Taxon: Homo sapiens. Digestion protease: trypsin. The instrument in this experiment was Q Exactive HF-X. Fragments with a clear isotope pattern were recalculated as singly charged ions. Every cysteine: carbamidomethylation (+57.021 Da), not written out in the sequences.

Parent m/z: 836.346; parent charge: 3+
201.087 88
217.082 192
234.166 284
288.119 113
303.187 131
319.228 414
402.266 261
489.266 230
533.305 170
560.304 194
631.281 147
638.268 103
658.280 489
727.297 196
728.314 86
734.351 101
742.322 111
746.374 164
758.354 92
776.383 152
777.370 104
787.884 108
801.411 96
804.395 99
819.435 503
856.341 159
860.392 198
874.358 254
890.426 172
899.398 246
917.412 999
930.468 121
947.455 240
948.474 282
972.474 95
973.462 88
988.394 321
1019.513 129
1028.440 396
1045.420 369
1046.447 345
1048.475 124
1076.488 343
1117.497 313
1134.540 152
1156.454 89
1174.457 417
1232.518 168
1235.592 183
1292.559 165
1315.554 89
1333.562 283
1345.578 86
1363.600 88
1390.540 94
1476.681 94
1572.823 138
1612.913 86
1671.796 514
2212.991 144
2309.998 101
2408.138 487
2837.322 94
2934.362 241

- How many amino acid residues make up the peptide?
  22 amino acid residues.

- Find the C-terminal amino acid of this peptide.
  K = lysine.

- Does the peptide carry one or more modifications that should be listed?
  Yes, namely a heavy SILAC label on R1, phosphorylation on S3, phosphorylation on T19 and a SILAC label on K22.

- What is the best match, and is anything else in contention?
  R[Label:13C(6)]AS[Phospho]WASENGETDAEGTQMT[Phospho]PAK[Label:2H(4)] [confident]

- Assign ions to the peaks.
  b(3) 2+ = 201.087 | int. SE = 217.082 | b(2) = 234.166 | int. ASE = 288.119 | b(3)-H3PO4 = 303.187 | y(3) = 319.228 | y(4)-H3PO4 = 402.266 | b(4)-H3PO4 = 489.266 | y(5)-H3PO4 = 533.305 | b(5)-H3PO4 = 560.304 | y(5) = 631.281 | b(11) 2+ = 638.268 | b(5) = 658.280 | b(6)-H2O = 727.297 | y(6)-NH3 = 742.322 | b(7)-H3PO4 = 776.383 | y(8)-H3PO4 = 819.435 | b(7)-H2O = 856.341 | y(7) = 860.392 | b(7) = 874.358 | b(8)-H3PO4 = 890.426 | y(8)-H2O = 899.398 | y(8) = 917.412 | b(9)-H3PO4 = 947.455 | y(9)-H3PO4 = 948.474 | b(8) = 988.394 | y(10)-H3PO4 = 1019.513 | y(9)-H2O = 1028.440 | b(9) = 1045.420 | y(9) = 1046.447 | b(10)-H3PO4 = 1076.488 | y(10) = 1117.497 | y(11)-H3PO4 = 1134.540 | b(10)-H2O = 1156.454 | b(10) = 1174.457 | y(11) = 1232.518 | y(12)-H3PO4 = 1235.592 | b(12)-H3PO4 = 1292.559 | y(12)-H2O = 1315.554 | y(12) = 1333.562 | b(13)-H3PO4 = 1363.600 | b(12) = 1390.540

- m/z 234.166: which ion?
  That's b(2) at m/z 234.166, in other words the first 2 residues (RA), charge 1+.

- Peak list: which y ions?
  y3, y5, y7, y8, y9, y10, y11 and y12.

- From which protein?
  General transcription factor 3C polypeptide 1 (GTF3C1, Q12789), residues 1863 to 1884.